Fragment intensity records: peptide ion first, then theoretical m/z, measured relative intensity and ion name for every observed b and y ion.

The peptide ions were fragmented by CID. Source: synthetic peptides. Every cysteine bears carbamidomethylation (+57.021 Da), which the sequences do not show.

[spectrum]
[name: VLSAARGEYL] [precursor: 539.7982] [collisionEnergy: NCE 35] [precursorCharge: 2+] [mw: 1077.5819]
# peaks
213.160, 18 "b2+"
295.165, 22 "y2+"
300.192, 4 "b3+"
392.719, 2 "b8++"
424.208, 7 "y3+"
433.722, 12 "y8++"
442.266, 2 "b5+"
474.251, 38 "b9++"
481.229, 9 "y4+"
490.264, 6 "y9++"
598.367, 10 "b6+"
637.330, 5 "y5+"
655.389, 1 "b7+"
708.367, 11 "y6+"
779.405, 9 "y7+"
784.431, 39 "b8+"
866.437, 100 "y8+"
947.495, 18 "b9+"
979.521, 2 "y9+"

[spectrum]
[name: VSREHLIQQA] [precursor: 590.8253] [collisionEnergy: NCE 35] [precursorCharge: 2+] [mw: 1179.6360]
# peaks
218.114, 9 "y2+"
343.209, 2 "b3+"
346.172, 8 "y3+"
355.203, 1 "y6++"
361.701, 4 "b6++"
418.243, 5 "b7++"
459.256, 7 "y4+"
472.251, 5 "b4+"
482.272, 26 "b8++"
497.775, 5 "y8++"
541.291, 4 "y9++"
546.301, 100 "b9++"
572.340, 19 "y5+"
609.310, 13 "b5+"
709.399, 5 "y6+"
722.394, 30 "b6+"
835.478, 59 "b7+"
963.537, 31 "b8+"
994.543, 3 "y8+"

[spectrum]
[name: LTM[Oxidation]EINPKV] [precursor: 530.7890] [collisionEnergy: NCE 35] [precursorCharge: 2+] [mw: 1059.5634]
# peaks
215.139, 26 "b2+"
246.181, 11 "y2+"
343.234, 79 "y3+"
362.174, 6 "b3+"
423.723, 94 "y7++"
457.277, 77 "y4+"
472.250, 30 "b8++"
474.247, 79 "y8++"
491.217, 28 "b4+"
570.361, 30 "y5+"
604.301, 51 "b5+"
699.404, 49 "y6+"
718.344, 62 "b6+"
815.397, 6 "b7+"
846.439, 100 "y7+"
943.492, 2 "b8+"
947.487, 11 "y8+"

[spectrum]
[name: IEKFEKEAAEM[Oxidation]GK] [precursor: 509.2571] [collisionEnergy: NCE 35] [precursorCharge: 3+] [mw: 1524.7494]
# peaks
204.134, 2 "y2+"
240.610, 4 "y4++"
243.134, 16 "b2+"
276.128, 3 "y5++"
311.647, 1 "y6++"
351.170, 8 "y3+"
371.229, 2 "b3+"
388.221, 6 "b6++"
440.216, 10 "y8++"
452.742, 20 "b7++"
480.212, 10 "y4+"
488.261, 100 "b8++"
518.297, 4 "b4+"
523.779, 1 "b9++"
551.249, 21 "y5+"
578.271, 33 "y10++"
588.301, 3 "b10++"
622.286, 30 "y6+"
642.319, 93 "y11++"
647.340, 10 "b5+"
661.818, 10 "b11++"
690.329, 2 "b12++"
706.840, 61 "y12++"
751.329, 14 "y7+"
775.435, 10 "b6+"
879.424, 2 "y8+"
1155.535, 2 "y10+"

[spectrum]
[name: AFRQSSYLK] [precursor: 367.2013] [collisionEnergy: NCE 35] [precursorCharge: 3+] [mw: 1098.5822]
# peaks
147.113, 3 "y1+"
212.134, 1 "y3++"
219.113, 10 "b2+"
252.140, 11 "b4++"
255.650, 2 "y4++"
260.197, 5 "y2+"
295.656, 7 "b5++"
299.166, 4 "y5++"
339.172, 7 "b6++"
375.214, 2 "b3+"
420.704, 1 "b7++"
423.260, 27 "y3+"
441.246, 100 "y7++"
477.246, 2 "b8++"
503.272, 4 "b4+"
510.292, 16 "y4+"
514.780, 40 "y8++"
590.305, 2 "b5+"
597.324, 8 "y5+"

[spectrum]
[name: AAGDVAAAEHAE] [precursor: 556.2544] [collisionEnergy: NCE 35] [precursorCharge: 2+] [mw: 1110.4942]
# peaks
200.103, 1 "b3+"
219.098, 3 "y2+"
315.130, 15 "b4+"
356.156, 23 "y3+"
399.193, 2 "y8++"
414.198, 41 "b5+"
447.209, 9 "b10++"
456.707, 7 "y9++"
482.728, 12 "b11++"
485.199, 52 "y4+"
520.736, 6 "y11++"
627.273, 61 "y6+"
698.310, 100 "y7+"
756.352, 12 "b9+"
797.379, 22 "y8+"
893.411, 9 "b10+"
912.406, 12 "y9+"
964.448, 13 "b11+"
969.427, 20 "y10+"

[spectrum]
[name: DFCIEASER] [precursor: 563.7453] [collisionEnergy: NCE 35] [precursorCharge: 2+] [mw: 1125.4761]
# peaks
175.119, 4 "y1+"
263.103, 20 "b2+"
296.140, 1 "y5++"
304.162, 9 "y2+"
352.682, 2 "y6++"
391.194, 41 "y3+"
423.133, 62 "b3+"
432.698, 80 "y7++"
462.231, 48 "y4+"
506.232, 24 "y8++"
536.217, 53 "b4+"
591.273, 100 "y5+"
665.260, 22 "b5+"
704.357, 83 "y6+"
736.297, 35 "b6+"
823.329, 10 "b7+"
864.388, 73 "y7+"
952.372, 3 "b8+"

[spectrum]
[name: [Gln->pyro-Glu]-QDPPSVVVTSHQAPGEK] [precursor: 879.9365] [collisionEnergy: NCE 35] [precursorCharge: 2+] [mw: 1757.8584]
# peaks
324.119, 1 "b3+"
430.230, 7 "y4+"
501.267, 2 "y5+"
607.272, 1 "b6+"
629.325, 1 "y6+"
706.341, 3 "b7+"
718.381, 2 "y14++"
766.907, 100 "y15++"
805.409, 1 "b8+"
853.416, 4 "y8+"
954.464, 9 "y9+"
1053.532, 9 "y10+"
1152.601, 9 "y11+"
1251.669, 1 "y12+"
1258.606, 2 "b12+"
1329.643, 7 "b13+"

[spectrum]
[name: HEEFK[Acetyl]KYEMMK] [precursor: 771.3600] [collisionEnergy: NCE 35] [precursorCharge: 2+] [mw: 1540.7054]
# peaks
267.109, 22 "b2+"
278.153, 6 "y2+"
351.153, 3 "y5++"
357.166, 2 "b5++"
396.151, 8 "b3+"
409.194, 22 "y3+"
415.201, 5 "y6++"
421.214, 5 "b6++"
500.254, 3 "y7++"
502.745, 5 "b7++"
538.236, 10 "y4+"
543.220, 11 "b4+"
567.267, 7 "b8++"
573.788, 16 "y8++"
632.787, 18 "b9++"
638.309, 3 "y9++"
698.307, 33 "b10++"
701.300, 35 "y5+"
702.831, 61 "y10++"
713.325, 58 "b5+"
829.395, 28 "y6+"
841.420, 18 "b6+"
999.500, 18 "y7+"
1004.484, 6 "b7+"
1133.526, 35 "b8+"
1146.569, 37 "y8+"
1264.567, 29 "b9+"
1275.611, 100 "y9+"
1395.607, 17 "b10+"
1404.654, 20 "y10+"

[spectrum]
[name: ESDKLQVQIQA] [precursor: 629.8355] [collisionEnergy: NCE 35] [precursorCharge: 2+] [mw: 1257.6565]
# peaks
218.114, 20 "y2+"
331.198, 40 "y3+"
459.256, 80 "y4+"
460.204, 40 "b4+"
521.798, 40 "y9++"
558.325, 60 "y5+"
573.288, 40 "b5+"
585.312, 100 "b10++"
686.383, 20 "y6+"
701.346, 40 "b6+"
800.415, 80 "b7+"
928.473, 60 "b8+"
1041.557, 80 "b9+"
1042.589, 20 "y9+"

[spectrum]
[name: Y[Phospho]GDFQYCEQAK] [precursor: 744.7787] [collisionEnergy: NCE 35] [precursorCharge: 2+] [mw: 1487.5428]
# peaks
218.150, 2 "y2+"
301.058, 32 "b2+"
346.208, 5 "y3+"
416.085, 12 "b3+"
475.251, 16 "y4+"
537.240, 4 "y8++"
563.154, 13 "b4+"
594.753, 5 "y9++"
623.264, 2 "y10++"
635.282, 51 "y5+"
691.212, 47 "b5+"
798.345, 100 "y6+"
854.276, 28 "b6+"
926.404, 44 "y7+"
1014.306, 10 "b7+"
1073.472, 20 "y8+"
1143.349, 8 "b8+"
1188.499, 3 "y9+"
1271.407, 9 "b9+"
1342.445, 13 "b10+"

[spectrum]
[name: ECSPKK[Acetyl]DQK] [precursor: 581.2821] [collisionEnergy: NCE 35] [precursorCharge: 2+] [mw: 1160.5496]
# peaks
275.171, 57 "y2+"
290.081, 9 "b2+"
390.198, 6 "y3+"
393.229, 8 "y6++"
436.745, 24 "y7++"
508.229, 17 "b8++"
516.761, 63 "y8++"
560.304, 35 "y4+"
688.399, 9 "y5+"
772.366, 2 "b6+"
785.452, 44 "y6+"
872.484, 42 "y7+"
887.393, 100 "b7+"
1015.451, 6 "b8+"

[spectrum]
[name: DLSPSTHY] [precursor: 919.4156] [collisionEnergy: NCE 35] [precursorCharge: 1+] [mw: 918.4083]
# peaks
319.140, 12 "y2+"
420.188, 5 "y3+"
507.220, 5 "y4+"
604.273, 100 "y5+"
691.305, 36 "y6+"
738.342, 56 "b7+"
804.389, 49 "y7+"